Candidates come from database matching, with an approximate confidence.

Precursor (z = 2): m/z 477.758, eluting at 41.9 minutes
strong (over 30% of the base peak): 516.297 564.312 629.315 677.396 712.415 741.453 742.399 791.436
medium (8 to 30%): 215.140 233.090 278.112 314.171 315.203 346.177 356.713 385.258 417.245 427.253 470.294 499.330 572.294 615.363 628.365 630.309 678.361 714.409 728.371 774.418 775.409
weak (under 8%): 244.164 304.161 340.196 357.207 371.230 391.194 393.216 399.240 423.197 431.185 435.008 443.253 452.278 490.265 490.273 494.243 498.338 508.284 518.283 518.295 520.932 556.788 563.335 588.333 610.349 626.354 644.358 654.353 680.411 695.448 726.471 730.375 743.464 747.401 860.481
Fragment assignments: 304.16: y2, 417.25: y3, 564.31: y4, 677.40: y5, 791.44: y6, 278.11: b2, 391.19: b3, 774.42: y6-NH3
Candidates, best first:
1) YNLFIER: 99%
Monoisotopic mass: 953.4971 Da | Bond coverage: 5 of 6 | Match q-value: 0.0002

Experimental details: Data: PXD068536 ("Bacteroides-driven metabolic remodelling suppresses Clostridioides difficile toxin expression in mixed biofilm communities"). The biological material was derived from Phocaeicola dorei CL02T00C15. Conditions of this sample: strain: CL02T00C15; medium: SAB+ broth. The digestion used trypsin. Instrument of acquisition: timsTOF Pro.